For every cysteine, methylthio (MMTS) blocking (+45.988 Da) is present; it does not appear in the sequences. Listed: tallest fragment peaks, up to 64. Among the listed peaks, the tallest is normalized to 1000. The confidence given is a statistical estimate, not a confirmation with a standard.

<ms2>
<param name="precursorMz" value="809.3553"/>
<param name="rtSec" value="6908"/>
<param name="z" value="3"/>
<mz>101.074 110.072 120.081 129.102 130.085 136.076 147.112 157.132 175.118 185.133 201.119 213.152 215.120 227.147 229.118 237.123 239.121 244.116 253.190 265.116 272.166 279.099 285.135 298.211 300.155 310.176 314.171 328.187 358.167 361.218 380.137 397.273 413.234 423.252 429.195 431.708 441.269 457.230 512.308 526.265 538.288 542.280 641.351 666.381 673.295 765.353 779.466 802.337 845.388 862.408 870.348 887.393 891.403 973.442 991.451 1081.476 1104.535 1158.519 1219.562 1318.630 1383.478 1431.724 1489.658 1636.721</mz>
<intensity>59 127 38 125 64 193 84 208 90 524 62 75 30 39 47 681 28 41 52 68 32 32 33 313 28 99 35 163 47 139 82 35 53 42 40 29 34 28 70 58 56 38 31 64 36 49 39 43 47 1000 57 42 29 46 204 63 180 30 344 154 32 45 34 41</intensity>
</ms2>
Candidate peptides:
  TYDATTHFETTCDDIKDIYK - 99%
Mods: only the fixed ones; Chemical formula: C105H156N24O38S2; Theoretical neutral mass: 2425.0454 Da; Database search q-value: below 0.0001
Fragment annotation:
a_2: 237.123
immonium Y: 136.076
immonium H: 110.072
y_1-H2O: 129.102
y_2: 310.176
y_1: 147.112
b_2: 265.116
y_5: 666.381
y_1-NH3: 130.085
y_18^2: 1081.476
y_4: 538.288
y_14^2: 887.393
y_13: 1636.721
y_6: 779.466
immonium F: 120.081
y_12: 1489.658
y_9: 1158.519
Likely also present: AILVDLEPGTMDSVR, charge 2, m/z 808.42; its peaks: y_1 175.118, b_3 298.211, y_3 361.218, b_5 512.308, y_7 765.353, y_8 862.408, y_9 991.451, y_10 1104.535, y_11 1219.562, y_12 1318.630, y_13 1431.724

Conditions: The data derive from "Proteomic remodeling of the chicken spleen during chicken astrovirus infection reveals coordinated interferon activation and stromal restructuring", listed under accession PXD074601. Derived from Gallus gallus. Cleaved with trypsin. Run on Q Exactive.